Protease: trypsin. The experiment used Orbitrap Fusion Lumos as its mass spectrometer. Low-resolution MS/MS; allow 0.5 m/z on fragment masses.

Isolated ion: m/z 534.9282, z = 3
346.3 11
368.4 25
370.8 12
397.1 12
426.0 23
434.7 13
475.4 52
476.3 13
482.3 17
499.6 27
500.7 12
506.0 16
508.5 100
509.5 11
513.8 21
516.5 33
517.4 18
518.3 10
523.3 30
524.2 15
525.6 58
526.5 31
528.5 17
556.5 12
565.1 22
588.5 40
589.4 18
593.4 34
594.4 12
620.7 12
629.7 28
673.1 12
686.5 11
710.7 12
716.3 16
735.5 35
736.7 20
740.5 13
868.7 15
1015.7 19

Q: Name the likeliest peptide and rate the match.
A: {"HLNLDFQM(+15.99)LENGR": "firm"}

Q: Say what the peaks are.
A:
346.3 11 y3
368.4 25 y6++
370.8 12 b6++
397.1 12 unknown
426.0 23 b7-H2O++
434.7 13 b7++
475.4 52 y4
476.3 13 y4 M+1
482.3 17 unknown
499.6 27 unknown
500.7 12 unknown
506.0 16 y8++
508.5 100 b8++
509.5 11 unknown
513.8 21 unknown
516.5 33 unknown
517.4 18 unknown
518.3 10 unknown
523.3 30 unknown
524.2 15 unknown
525.6 58 unknown
526.5 31 unknown
528.5 17 unknown
556.5 12 unknown
565.1 22 b9++
588.5 40 y5
589.4 18 y5 M+1
593.4 34 b5
594.4 12 b5 M+1
620.7 12 unknown
629.7 28 b10++
673.1 12 unknown
686.5 11 b11++
710.7 12 unknown
716.3 16 unknown
735.5 35 y6
736.7 20 y6 M+1
740.5 13 b6
868.7 15 unknown
1015.7 19 b8

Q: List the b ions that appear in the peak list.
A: b5, b6, b7, b8, b9, b10 and b11.